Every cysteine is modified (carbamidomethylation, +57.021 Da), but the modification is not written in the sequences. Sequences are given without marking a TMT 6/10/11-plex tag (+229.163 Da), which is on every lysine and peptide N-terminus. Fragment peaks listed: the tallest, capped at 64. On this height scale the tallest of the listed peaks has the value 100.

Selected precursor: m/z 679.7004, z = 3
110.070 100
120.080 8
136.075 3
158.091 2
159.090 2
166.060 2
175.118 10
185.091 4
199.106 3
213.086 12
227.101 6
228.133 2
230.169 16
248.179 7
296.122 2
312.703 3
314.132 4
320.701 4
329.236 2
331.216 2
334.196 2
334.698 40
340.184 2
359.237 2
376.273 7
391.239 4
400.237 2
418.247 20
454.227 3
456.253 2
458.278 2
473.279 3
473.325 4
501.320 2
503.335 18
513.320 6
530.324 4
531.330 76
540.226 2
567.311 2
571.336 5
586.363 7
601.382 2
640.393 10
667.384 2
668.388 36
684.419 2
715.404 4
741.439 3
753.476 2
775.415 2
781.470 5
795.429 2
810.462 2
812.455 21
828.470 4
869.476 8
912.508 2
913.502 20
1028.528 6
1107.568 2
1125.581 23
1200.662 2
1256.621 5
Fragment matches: 175.118 is y(1) +R, 359.237 is y(3) +LA, 473.279 is y(4) +N, 586.363 is y(5) +I, 715.404 is y(6) +E, 812.455 is y(7) +P, 913.502 is y(8) +T, 1028.528 is y(9) +D, 1125.581 is y(10) +P, 1256.621 is y(11) +M, 331.216 is b(1) +T, 418.247 is b(2) +S, 531.330 is b(3) +I, 668.388 is b(4) +H, 334.698 is b(4)²⁺, 781.470 is b(5) +I, 391.239 is b(5)²⁺, 912.508 is b(6) +M, 158.091 is y(1)-NH3, 456.253 is y(4)-NH3, 795.429 is y(7)-NH3, 1107.568 is y(10)-H2O, 400.237 is b(2)-H2O, 513.320 is b(3)-H2O, 503.335 is a(3), 640.393 is a(4), 753.476 is a(5), 185.091 is internal-PD-CO, 199.106 is internal-TP, 213.086 is internal-PD, 227.101 is internal-PE, 228.133 is internal-IN, 296.122 is internal-PDT-H2O, 314.132 is internal-PDT, 340.184 is internal-PEI, 454.227 is internal-PEIN, 540.226 is internal-PDTPE, 567.311 is internal-PEINL, 110.070 is Imm-H, 230.169 is cleaved tag
Shortlist:
#1 TSIHIMPDTPEINLAR: 0.99
Modifications: only the fixed ones
Elemental formula: C86[13C]4H150N23[15N]O27S
Precursor error: -6.6 ppm
Matched intensity: 85%
Measured neutral mass: 2036.079 Da
Order not shown by the fragments: L14-A15

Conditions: Enzyme used for proteolysis: trypsin. The technique used to fragment the peptides was HCD.